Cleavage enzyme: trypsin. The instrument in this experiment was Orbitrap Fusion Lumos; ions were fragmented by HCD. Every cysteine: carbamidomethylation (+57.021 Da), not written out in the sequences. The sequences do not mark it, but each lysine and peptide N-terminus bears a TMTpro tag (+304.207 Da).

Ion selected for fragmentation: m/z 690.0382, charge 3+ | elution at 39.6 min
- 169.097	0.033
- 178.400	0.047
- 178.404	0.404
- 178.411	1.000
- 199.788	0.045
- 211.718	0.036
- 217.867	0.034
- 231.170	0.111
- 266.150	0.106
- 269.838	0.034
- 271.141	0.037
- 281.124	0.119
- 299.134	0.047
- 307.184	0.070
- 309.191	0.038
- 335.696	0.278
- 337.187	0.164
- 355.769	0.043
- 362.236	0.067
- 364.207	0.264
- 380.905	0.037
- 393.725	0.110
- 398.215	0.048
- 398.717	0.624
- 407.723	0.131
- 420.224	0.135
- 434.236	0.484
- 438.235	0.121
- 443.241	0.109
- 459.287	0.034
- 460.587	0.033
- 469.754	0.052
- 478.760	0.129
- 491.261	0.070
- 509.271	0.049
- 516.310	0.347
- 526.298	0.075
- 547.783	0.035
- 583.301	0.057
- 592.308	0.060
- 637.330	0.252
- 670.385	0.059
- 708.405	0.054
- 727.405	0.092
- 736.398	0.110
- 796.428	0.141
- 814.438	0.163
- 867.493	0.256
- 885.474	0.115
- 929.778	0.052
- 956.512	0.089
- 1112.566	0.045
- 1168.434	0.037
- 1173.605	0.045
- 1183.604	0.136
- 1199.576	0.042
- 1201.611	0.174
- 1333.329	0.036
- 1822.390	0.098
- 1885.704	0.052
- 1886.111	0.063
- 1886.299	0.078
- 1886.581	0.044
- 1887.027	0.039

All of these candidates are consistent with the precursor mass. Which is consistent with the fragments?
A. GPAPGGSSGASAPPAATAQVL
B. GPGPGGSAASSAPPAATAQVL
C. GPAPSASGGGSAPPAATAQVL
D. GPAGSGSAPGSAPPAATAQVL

B (GPGPGGSAASSAPPAATAQVL).

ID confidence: 99%
Peak annotations: {"231.170": "y2", "867.493": "y9", "362.236": "b1", "459.287": "b2", "516.310": "b3", "670.385": "b5", "727.405": "b6", "814.438": "b7", "885.474": "b8", "956.512": "b9", "1201.611": "b12", "796.428": "b7-H2O", "1112.566": "b11-H2O", "1183.604": "b12-H2O", "266.150": "APP internal", "299.134": "PGGS internal", "337.187": "APPA internal", "438.235": "PPAAT internal", "509.271": "PPAATA internal"}